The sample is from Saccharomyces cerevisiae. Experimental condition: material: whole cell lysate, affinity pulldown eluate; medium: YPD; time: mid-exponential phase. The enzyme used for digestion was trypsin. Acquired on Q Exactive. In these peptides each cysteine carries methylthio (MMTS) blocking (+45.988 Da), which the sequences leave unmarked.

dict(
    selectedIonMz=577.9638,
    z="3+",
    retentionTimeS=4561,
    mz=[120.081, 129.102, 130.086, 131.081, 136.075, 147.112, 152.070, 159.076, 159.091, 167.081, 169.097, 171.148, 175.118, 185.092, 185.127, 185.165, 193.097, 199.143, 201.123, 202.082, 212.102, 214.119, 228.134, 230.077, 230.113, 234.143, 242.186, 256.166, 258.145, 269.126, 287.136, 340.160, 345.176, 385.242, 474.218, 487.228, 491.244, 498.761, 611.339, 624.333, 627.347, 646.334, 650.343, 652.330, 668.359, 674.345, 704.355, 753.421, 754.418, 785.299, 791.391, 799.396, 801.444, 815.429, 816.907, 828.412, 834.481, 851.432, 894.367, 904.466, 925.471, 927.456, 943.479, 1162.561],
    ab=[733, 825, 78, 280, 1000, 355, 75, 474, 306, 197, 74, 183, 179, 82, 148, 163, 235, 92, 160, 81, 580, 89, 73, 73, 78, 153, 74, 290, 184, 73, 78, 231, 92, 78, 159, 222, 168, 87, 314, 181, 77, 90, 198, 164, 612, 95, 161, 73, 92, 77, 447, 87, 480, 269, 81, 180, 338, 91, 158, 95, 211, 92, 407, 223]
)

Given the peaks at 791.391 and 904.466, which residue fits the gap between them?
Measured gap 113.075 versus residue mass 113.084: a match to leucine or isoleucine (L/I).

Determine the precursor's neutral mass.
The calculation (m/z − 1.00728) × 3 returns 1730.870 Da.

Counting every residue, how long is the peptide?
15 residues long.

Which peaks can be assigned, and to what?
mz,ion
129.102,y_1-H2O
130.086,y_1-NH3
147.112,y_1
214.119,b_2
234.143,y_2
345.176,y_3-H2O
474.218,y_4-NH3
491.244,y_4
704.355,y_6
791.391,y_7
816.907,y_14++
828.412,b_7
904.466,y_8
1162.561,y_10

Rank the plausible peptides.
1) VNDLKEEISNVQESK (confidence 0.99)